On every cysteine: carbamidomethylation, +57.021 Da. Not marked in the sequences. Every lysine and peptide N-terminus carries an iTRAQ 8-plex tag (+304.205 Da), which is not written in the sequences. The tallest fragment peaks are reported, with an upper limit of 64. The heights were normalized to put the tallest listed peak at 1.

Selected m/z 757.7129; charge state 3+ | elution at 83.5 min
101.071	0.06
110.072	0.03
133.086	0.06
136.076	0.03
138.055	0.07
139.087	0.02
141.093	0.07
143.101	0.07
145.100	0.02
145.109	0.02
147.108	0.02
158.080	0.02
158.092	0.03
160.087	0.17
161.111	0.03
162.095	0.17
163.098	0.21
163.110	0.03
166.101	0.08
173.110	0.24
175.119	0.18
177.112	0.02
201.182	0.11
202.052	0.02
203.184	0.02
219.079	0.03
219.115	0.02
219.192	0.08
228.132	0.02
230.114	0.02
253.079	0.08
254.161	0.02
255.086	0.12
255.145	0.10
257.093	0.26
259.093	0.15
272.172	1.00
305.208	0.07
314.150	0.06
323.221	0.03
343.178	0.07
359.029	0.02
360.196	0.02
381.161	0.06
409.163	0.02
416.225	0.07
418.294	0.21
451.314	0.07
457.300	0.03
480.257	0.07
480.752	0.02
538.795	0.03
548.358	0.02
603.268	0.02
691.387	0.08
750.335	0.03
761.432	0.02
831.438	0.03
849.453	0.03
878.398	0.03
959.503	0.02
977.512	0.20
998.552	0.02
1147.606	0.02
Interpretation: IGTDGTQVAM[Oxidation]VQFTDDPR [almost certain, 99%]
Modified residues: oxidation on M10
Formula: C89[13C]7H155N26[15N]O34S
Precursor mass error: +0.6 ppm
Protein match: Collagen alpha-1(XIV) chain (COL14A1, Q05707)
Position in protein: 1065-1082
Order not shown by the fragments: G2-D4, G5-T6, V8-A9, M10-V11, T14-D16
Peak assignments:
m/z 175.119: y1 +R
m/z 272.172: y2 +P
m/z 603.268: y5 +TDD
m/z 750.335: y6 +F
m/z 878.398: y7 +Q
m/z 418.294: b1 +I
m/z 691.387: b4 +GTD
m/z 849.453: b6 +GT
m/z 977.512: b7 +Q
m/z 1147.606: b9 +VA
m/z 158.092: y1-NH3
m/z 254.161: y2-H2O
m/z 255.145: y2-NH3
m/z 457.300: b2-H2O
m/z 831.438: b6-H2O
m/z 959.503: b7-H2O
m/z 101.071: immonium Q
m/z 305.208: whole tag

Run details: Origin (species): Homo sapiens. Recorded for this sample: material: uterosacral ligament connective tissue. The proteins were cleaved with trypsin. Spectra were acquired on Q Exactive.